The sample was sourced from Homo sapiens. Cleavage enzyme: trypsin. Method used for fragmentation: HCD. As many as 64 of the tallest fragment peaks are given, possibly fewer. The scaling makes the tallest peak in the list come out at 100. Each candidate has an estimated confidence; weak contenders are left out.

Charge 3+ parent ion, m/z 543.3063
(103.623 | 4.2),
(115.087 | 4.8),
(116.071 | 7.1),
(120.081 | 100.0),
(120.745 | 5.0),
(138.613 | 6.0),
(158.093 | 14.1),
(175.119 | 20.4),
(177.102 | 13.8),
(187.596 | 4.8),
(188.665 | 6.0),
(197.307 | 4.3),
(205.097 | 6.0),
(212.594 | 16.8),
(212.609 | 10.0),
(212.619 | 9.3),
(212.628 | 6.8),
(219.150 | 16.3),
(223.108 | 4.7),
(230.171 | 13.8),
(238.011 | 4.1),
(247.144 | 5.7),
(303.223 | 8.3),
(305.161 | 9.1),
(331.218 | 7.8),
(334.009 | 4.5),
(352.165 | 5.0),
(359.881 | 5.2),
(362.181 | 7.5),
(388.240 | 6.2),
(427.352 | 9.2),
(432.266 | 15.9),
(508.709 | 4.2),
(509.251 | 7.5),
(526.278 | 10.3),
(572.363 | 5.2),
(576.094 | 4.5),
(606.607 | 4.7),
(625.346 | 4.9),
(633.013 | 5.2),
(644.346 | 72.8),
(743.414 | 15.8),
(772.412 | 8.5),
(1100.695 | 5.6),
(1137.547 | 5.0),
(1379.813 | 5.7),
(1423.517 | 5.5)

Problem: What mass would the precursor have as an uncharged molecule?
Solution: Applying (m/z − 1.00728) × 3 yields 1626.897 Da.

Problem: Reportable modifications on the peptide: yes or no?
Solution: Yes; a TMT 6/10/11-plex tag on the N-terminus.

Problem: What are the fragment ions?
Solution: 175.119 y1+ +R; 526.278 y4+ +FGF; 625.346 y5+ +V; 772.412 y6+ +F; 331.218 b1+ +[TMT6plex]-T; 432.266 b2+ +T; 644.346 b4+ +PD; 743.414 b5+ +V; 158.093 y1-NH3+; 305.161 y2-NH3+; 362.181 y3-NH3+; 509.251 y4-NH3+; 303.223 a1+; 177.102 internal-FG-CO; 205.097 internal-FG; 219.150 internal-FV-CO; 247.144 internal-FV; 352.165 internal-FGF; 120.081 immonium F; 230.171 intact tag

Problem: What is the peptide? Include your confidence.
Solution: [TMT6plex]-TTPDVIFVFGFR (confidence 99%)

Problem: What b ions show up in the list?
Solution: b1, b2, b4 and b5.

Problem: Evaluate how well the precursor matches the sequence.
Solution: A theoretical m/z of 543.3064 puts the error at -0.1 ppm.